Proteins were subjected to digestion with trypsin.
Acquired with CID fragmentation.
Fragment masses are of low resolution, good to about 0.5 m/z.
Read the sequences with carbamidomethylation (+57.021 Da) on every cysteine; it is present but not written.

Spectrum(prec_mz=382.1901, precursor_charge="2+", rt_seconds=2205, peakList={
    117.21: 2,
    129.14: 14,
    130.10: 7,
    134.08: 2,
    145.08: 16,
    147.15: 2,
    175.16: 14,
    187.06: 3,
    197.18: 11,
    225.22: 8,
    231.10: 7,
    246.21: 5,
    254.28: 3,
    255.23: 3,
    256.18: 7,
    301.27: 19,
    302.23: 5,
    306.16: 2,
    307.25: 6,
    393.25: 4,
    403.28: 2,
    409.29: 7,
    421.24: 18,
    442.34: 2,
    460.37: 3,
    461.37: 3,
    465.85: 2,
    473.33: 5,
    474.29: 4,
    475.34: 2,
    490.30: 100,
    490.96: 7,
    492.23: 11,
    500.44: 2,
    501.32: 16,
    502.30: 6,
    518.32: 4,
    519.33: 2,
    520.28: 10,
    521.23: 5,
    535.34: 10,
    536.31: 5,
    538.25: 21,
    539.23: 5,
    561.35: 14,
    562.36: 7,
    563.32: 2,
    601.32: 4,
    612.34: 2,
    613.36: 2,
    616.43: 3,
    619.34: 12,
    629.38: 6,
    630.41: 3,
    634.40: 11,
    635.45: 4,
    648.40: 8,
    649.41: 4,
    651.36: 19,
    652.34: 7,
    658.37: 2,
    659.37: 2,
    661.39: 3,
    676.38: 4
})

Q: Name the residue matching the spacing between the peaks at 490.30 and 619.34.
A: Observed difference: 129.04. Matching residue: glutamate (E). Residue mass: 129.04.

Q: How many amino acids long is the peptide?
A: Number of residues: 7.

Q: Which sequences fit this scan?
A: SGEFAPR (almost certain)

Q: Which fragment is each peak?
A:
175.16: y1
490.30: y4
619.34: y5
676.38: y6
145.08: b2
421.24: b4
492.23: b5
601.32: y5-18
301.27: y5-18^2+
658.37: y6-18
659.37: y6-17
256.18: b3-18
403.28: b4-18